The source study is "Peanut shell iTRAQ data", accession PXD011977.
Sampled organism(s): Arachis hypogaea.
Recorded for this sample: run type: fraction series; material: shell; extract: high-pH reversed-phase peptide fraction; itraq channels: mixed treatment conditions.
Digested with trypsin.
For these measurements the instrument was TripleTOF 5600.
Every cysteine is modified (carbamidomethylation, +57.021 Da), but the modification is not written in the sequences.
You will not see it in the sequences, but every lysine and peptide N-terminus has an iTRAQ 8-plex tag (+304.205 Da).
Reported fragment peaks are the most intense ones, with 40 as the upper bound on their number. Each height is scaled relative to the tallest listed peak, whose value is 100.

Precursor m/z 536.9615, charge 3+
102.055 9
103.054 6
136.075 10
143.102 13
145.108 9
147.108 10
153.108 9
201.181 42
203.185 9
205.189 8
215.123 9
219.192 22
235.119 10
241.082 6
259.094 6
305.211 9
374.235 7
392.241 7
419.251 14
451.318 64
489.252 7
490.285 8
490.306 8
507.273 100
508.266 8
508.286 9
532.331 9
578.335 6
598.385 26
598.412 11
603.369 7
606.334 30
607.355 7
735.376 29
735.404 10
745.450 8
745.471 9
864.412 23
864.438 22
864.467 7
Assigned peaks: y1 +K at 451.318, y2 +F at 598.385, y3 +F at 745.450, b1 +S at 392.241, b2 +D at 507.273, b3 +V at 606.334, b4 +E at 735.376, b5 +E at 864.438, b2-18 at 489.252, a3 at 578.335, immonium E at 102.055, intact tag at 305.211
Assignment: SDVEEFFK (0.99)
Calculated monoisotopic mass: 1607.8656 Da
Explained intensity: 51%
Bond coverage: 7 of 7
Observed mass: 1607.863 Da
Order taken from the database: none